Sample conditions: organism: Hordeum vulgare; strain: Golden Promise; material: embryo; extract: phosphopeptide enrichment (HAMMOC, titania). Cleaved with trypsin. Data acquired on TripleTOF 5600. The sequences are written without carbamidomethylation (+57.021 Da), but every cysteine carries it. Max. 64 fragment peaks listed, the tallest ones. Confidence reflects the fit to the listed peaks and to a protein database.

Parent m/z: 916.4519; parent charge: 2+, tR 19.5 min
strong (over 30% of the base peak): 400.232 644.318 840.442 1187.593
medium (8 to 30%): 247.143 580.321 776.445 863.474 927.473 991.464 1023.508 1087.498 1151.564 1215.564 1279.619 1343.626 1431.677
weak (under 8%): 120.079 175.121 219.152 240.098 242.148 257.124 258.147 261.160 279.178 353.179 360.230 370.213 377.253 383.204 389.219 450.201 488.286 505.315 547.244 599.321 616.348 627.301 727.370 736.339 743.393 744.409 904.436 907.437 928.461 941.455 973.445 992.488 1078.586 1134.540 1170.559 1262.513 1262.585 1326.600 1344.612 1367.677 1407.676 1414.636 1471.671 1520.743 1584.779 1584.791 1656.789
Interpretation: VFLQQQCSPVPM(ox)PQR picked at isotope +1 [0.90]
Theoretical neutral mass: 1829.8917 Da | Explained intensity: 92% | Bond coverage: 11 of 14 | Neutral mass: 1830.889 Da (M+1 peak) | Order taken from the database: V1-F2, P11-M12, P13-Q14
Assignments:
y1 175.121
y3 400.232
y5 644.318
y6 743.393
y7 840.442
y8 927.473
y9 1087.498
y10 1215.564
y11 1343.626
y12 1471.671
y12++ 736.339
y13 1584.779
b2 247.143
b3 360.230
b4 488.286
b5 616.348
b6 744.409
b7 904.436
b8 991.464
b10 1187.593
b12 1431.677
b14 1656.789
y3-NH3 383.204
y5-CH4SO 580.321
y5-NH3 627.301
y7-CH4SO 776.445
y8-CH4SO 863.474
y9-CH4SO 1023.508
y10-CH4SO 1151.564
y11-CH4SO 1279.619
y11-NH3 1326.600
y12-CH4SO 1407.676
b5-NH3 599.321
b6-NH3 727.370
b8-H2O 973.445
b10-NH3 1170.559
b12-CH4SO 1367.677
b12-NH3 1414.636
a2 219.152
prec-NH3++ 907.437
int(LQ) 242.148
int(QQ) 257.124
int(FL) 261.160
int(FLQ) 389.219
imm(F) 120.079